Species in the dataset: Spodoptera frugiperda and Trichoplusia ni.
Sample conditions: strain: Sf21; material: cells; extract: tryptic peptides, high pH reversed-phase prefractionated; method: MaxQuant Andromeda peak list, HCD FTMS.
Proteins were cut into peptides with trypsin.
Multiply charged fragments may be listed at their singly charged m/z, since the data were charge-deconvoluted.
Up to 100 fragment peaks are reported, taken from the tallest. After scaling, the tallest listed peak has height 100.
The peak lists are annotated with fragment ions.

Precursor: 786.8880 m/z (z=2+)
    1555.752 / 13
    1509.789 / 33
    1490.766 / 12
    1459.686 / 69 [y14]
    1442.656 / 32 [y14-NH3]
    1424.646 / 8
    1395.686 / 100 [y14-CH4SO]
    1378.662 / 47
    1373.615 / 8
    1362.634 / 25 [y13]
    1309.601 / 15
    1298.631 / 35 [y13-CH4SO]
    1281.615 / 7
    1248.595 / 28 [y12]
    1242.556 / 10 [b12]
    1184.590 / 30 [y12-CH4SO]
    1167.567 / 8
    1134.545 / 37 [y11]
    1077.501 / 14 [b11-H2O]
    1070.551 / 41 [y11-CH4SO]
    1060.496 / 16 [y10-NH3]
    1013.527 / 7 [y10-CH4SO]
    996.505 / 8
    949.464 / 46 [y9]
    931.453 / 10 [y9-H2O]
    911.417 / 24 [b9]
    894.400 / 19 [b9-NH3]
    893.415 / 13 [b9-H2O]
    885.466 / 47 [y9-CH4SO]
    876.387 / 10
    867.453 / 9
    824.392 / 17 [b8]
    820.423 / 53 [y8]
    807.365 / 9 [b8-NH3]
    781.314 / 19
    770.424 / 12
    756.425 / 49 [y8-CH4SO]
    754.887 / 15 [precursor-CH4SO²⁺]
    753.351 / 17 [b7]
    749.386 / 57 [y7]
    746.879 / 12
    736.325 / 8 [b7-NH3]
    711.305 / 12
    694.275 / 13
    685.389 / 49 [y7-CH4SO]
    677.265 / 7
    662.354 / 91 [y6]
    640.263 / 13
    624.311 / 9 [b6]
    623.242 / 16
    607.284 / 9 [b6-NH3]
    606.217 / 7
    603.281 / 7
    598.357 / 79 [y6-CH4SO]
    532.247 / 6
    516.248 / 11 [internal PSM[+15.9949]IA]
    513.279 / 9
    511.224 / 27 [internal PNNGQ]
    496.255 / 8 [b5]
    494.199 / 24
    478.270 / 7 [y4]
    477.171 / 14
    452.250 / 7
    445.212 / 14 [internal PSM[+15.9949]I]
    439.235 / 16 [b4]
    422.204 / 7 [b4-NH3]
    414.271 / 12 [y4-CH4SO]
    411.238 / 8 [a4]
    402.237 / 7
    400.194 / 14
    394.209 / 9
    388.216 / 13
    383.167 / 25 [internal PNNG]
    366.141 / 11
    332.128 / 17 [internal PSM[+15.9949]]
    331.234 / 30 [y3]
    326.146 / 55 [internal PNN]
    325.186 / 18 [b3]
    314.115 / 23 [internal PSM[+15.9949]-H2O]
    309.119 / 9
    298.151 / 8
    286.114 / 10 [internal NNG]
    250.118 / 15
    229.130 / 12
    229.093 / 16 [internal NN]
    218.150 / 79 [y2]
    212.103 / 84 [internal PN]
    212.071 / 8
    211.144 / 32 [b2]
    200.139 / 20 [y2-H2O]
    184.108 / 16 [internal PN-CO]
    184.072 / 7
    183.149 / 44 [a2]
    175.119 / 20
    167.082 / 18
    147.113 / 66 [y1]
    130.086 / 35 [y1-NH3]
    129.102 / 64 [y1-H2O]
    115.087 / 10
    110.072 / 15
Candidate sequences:
#1 IPNNGQEASPSM[+15.9949]IAK, probability 0.99
Molecular formula: C65H109N19O24S | Calculated monoisotopic mass: 1571.7614 Da | Intensity explained: 77% | Bonds covered: 13 of 14 | Source protein: gamma-glutamylcyclotransferase (LOC118275073, A0A9R0EPE5) | Protein's organism: Spodoptera frugiperda | Observed mass: 1571.761 Da